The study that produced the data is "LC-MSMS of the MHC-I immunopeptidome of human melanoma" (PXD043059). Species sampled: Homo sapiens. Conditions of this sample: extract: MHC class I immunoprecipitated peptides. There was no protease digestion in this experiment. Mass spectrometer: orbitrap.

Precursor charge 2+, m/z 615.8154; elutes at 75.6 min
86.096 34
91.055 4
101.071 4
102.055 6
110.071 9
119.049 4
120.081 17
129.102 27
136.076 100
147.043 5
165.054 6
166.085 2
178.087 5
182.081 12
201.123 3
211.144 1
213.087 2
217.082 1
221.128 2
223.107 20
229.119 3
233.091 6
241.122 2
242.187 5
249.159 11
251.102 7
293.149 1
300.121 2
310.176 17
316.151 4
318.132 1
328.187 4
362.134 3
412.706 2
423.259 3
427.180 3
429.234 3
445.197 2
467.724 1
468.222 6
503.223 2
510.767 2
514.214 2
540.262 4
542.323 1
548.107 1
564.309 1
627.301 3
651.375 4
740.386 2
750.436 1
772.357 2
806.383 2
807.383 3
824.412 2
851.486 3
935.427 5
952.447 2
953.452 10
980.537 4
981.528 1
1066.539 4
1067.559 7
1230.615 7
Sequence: YSETVDLIKY 99%
Elemental formula: C57H87N11O19
Monoisotopic mass: 1229.6180 Da
Mass error: -1.4 ppm
Cleavages seen: 8 of 9
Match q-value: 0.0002
Measured neutral mass: 1229.616 Da
Fragment ions: 86.096: Imm-L/I, 102.055: Imm-E, 136.076: Imm-Y, 182.081: y1, 201.123: internal-TV, 217.082: internal-SE, 223.107: a2, 229.119: internal-DL, 233.091: b2-H2O, 242.187: internal-IK, 251.102: b2, 293.149: y2-NH3, 310.176: y2, 316.151: internal-TVD, 328.187: internal-VDL, 362.134: b3-H2O, 423.259: y3, 429.234: internal-TVDL, 651.375: y5, 750.436: y6, 851.486: y7, 980.537: y8, 1067.559: y9